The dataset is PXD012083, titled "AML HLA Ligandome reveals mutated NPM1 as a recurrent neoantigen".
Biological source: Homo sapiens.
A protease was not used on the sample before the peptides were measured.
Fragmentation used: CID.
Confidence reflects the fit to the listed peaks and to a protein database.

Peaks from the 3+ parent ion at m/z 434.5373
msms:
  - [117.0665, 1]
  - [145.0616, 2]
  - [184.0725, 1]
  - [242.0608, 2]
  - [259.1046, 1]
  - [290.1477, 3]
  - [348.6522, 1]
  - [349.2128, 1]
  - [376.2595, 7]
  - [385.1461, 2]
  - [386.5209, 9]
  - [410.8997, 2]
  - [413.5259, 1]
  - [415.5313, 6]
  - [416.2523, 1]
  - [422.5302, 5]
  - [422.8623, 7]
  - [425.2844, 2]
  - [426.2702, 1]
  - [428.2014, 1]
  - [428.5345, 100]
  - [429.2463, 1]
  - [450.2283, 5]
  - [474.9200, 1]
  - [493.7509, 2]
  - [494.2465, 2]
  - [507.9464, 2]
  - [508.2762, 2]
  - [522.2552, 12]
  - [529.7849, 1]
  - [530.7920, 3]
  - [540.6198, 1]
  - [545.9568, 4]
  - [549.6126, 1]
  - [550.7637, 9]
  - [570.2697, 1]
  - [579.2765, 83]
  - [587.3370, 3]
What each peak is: 450.2283 is y8++, 493.7509 is y9++, 522.2552 is y10++, 550.7637 is y11++, 579.2765 is y12++, 386.5209 is y12+++, 415.5313 is y13+++, 145.0616 is b2, 259.1046 is b4, 570.2697 is y12-H2O++, 184.0725 is b3-H2O, 385.1461 is b6-H2O, 117.0665 is a2, 428.5345 is prec-H2O+++
Assignment: GSGGGSGGYGSRRF
Estimated confidence: high
PTMs: none | Elemental formula: C53H80N20O19 | Precursor mass error: -0.6 ppm | Share of listed intensity explained: 81% | Bonds covered: 6 of 13 | From protein: Heterogeneous nuclear ribonucleoprotein A3 (HNRNPA3, P51991) | Residues: 365-378 | Organism: Homo sapiens | Observed mass: 1300.590 Da | Stretches of unproven order: G7-F14